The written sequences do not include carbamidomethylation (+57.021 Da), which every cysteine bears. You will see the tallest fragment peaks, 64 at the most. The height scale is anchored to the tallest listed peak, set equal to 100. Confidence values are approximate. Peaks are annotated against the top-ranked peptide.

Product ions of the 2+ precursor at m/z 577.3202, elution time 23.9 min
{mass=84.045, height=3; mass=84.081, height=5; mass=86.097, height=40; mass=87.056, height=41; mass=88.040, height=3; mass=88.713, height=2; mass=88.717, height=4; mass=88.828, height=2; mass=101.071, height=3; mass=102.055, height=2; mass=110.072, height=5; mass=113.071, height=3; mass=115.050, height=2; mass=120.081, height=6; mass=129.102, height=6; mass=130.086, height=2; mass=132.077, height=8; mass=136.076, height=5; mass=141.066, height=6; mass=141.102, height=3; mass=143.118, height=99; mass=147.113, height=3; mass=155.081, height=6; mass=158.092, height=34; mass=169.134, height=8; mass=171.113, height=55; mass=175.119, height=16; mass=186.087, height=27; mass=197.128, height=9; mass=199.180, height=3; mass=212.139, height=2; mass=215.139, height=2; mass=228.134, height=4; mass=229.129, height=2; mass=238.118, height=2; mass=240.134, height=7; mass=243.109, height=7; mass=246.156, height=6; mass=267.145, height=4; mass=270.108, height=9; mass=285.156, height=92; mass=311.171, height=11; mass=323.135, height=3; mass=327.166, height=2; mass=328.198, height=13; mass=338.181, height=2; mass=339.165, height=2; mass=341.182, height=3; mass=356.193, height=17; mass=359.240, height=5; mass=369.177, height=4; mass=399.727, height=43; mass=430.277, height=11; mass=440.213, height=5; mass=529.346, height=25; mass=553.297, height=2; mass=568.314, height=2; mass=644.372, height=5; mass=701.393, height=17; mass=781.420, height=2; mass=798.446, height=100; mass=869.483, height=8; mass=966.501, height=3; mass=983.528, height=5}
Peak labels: {"imm(L/I)": 86.097, "imm(N)": 87.056, "imm(D)": 88.040, "a2": 143.118, "internal PG": 155.081, "y1-17": 158.092, "b2": 171.113, "y1": 175.119, "internal NA": 186.087, "internal IN": 228.134, "y2-17": 229.129, "y2": 246.156, "b3-18": 267.145, "internal PGD": 270.108, "b3": 285.156, "a4": 328.198, "b4-18": 338.181, "b4-17": 339.165, "b4": 356.193, "y3": 359.240, "internal PGDV": 369.177, "y8^2": 399.727, "y4": 430.277, "internal PGDVA": 440.213, "y5": 529.346, "internal PGDVAL": 553.297, "parent-18^2": 568.314, "y6": 644.372, "y7": 701.393, "y8-17": 781.420, "y8": 798.446, "y9": 869.483, "y10-17": 966.501, "y10": 983.528}
Possible sequences:
- GINAPGDVALAR (99%)
Modified residues: none | Formula: C49H84N16O16 | Calculated monoisotopic mass: 1152.6251 Da | Precursor error: +0.6 ppm | Backbone bonds with an ion: 10 of 11 | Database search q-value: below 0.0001 | Source protein: 5'-nucleotidase (nutA, B6EHI5) | Protein's organism: Aliivibrio salmonicida | Measured neutral mass: 1152.626 Da | Order not fixed by the main ion series: G1-I2

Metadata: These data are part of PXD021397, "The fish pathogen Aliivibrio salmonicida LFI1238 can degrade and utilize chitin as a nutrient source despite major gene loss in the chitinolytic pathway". Species: Aliivibrio salmonicida LFI1238. Experimental condition: strain: LFI1238; medium: minimal medium with 1% beta-chitin as sole carbon source; time: mid-exponential phase. enzyme=trypsin. Mass spectrometer Q Exactive, fragmentation HCD.